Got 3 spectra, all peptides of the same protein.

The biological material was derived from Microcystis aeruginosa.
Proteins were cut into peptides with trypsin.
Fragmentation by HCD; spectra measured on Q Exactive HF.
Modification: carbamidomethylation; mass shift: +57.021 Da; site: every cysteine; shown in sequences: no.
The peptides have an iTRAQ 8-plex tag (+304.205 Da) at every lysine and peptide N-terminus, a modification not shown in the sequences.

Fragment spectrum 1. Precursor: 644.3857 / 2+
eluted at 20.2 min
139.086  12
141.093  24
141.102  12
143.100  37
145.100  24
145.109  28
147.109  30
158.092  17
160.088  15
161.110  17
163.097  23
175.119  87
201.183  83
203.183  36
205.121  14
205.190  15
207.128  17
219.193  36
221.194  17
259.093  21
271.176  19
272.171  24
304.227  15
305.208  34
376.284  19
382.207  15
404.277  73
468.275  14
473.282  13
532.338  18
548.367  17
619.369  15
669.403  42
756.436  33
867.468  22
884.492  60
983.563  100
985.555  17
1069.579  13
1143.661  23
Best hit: VQSPVGQIR
Probability: 99%
Other candidates: nothing close
Fragment annotation: 158.092 -> y1-NH3, 175.119 -> y1, 271.176 -> y2-NH3, 376.284 -> a1, 382.207 -> PVGQ internal, 404.277 -> b1, 473.282 -> y4, 532.338 -> b2, 619.369 -> b3, 669.403 -> y6, 756.436 -> y7, 867.468 -> y8-NH3, 884.492 -> y8

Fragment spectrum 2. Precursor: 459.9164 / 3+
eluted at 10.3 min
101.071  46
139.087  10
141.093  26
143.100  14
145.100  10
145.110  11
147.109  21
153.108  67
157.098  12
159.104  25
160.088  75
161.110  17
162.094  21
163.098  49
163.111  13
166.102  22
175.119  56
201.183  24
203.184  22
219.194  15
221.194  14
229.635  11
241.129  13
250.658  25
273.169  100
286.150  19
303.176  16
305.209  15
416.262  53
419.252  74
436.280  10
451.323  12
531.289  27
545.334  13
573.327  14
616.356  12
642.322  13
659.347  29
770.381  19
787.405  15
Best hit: NTAQQDLQR
Probability: 99%
Other candidates: nothing close
Fragment annotation: 101.071 -> imm(Q), 175.119 -> y1, 286.150 -> y2-NH3, 303.176 -> y2, 416.262 -> y3, 419.252 -> b1, 531.289 -> y4, 573.327 -> b3-H2O, 642.322 -> y5-NH3, 659.347 -> y5, 770.381 -> y6-NH3, 787.405 -> y6

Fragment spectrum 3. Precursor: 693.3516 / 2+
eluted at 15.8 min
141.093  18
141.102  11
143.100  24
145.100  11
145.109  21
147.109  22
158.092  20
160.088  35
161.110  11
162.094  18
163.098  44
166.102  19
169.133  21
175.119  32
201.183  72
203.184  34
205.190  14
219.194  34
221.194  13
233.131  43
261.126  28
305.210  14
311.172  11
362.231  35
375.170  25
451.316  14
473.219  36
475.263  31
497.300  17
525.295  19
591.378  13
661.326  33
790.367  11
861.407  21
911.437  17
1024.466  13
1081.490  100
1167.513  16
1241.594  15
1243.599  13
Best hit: GYAEGEVGSGR
Probability: 99%
Other candidates: nothing close
Fragment annotation: 158.092 -> y1-NH3, 175.119 -> y1, 305.210 -> intact tag, 362.231 -> b1, 475.263 -> y5, 497.300 -> a2, 525.295 -> b2, 661.326 -> y7, 790.367 -> y8, 861.407 -> y9, 911.437 -> b6, 1024.466 -> y10

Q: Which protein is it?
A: Chloroplastic outer envelope membrane protein homolog (MAE_39210, B0JQ19).

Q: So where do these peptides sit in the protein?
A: NTAQQDLQR (255-263), GYAEGEVGSGR (564-574), VQSPVGQIR (632-640).

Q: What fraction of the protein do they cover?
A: The peptides cover 29 of the 661 residues, i.e. 4%.